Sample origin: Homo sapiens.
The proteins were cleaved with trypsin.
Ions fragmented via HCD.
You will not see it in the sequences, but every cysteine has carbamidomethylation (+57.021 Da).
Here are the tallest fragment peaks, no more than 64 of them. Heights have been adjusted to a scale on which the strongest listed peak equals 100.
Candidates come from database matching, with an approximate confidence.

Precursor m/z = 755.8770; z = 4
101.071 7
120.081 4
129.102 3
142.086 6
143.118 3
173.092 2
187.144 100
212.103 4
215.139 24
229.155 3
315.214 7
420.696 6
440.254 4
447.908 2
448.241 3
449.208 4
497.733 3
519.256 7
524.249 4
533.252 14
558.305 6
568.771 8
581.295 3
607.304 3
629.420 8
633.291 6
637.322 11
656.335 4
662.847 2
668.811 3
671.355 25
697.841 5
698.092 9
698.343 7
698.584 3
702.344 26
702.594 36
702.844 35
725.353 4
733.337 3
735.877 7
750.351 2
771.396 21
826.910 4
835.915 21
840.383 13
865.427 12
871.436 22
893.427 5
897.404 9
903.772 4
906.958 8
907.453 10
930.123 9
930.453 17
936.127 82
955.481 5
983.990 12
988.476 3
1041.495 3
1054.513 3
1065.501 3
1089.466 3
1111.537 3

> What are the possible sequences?
TLPN(+0.98)GRDALDGPAAEAEPEHSFDGLRRK, probability 0.99

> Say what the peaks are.
187.144 a2, 936.127 y26+++, 702.594 y26++++ iso1, 702.844 y26++++ iso2, 702.344 y26++++, 671.355 y11++, 215.139 b2, 871.436 y15++, 771.396 y13++, 835.915 y14++, 983.990 y18++, 865.427 y24+++, 637.322 y17+++, 907.453 y16++ iso1, 629.420 y5, 906.958 y16++, 735.877 y12++, 315.214 y5++, 558.305 y9++, 955.481 y17++, 826.910 y14-H2O++, 903.772 y25+++, 656.335 y18+++, 120.081 imm(F), 1041.495 y19++, 129.102 y1-H2O, 581.295 y15+++, 1054.513 b10, 1111.537 b11, 1065.501 b21++, 448.241 y11+++ iso1, 662.847 y11-NH3++, 447.908 y11+++